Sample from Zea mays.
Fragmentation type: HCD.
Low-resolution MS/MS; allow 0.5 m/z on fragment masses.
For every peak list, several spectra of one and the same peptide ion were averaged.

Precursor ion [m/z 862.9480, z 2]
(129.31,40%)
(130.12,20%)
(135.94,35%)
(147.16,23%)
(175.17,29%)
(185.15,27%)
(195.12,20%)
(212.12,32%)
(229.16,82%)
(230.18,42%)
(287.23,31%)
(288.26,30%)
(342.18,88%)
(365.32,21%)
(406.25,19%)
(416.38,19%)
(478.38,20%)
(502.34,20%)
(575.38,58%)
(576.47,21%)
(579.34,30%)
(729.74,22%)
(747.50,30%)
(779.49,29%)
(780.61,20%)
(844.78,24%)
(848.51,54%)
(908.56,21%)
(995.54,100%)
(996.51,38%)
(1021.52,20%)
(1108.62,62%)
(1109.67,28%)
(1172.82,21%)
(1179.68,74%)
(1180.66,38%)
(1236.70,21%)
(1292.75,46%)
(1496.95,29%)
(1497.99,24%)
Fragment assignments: 147.16 -> y1, 212.12 -> b2-NH3, 229.16 -> b2, 342.18 -> b3, 365.32 -> y3, 478.38 -> y4, 502.34 -> y9-H2O^2, 575.38 -> y10^2, 579.34 -> y5, 779.49 -> y7, 908.56 -> y8, 1021.52 -> y9, 1236.70 -> y11, 1496.95 -> y13, 1497.99 -> y13+i
Sequence: NNLFSQLESITLAM[+15.9949]K, probability 99%
PTMs: oxidation on M14
Calculated mass: 1723.8815 Da
Matched intensity: 37%
Stretches of unproven order: S9-I10, A13-M14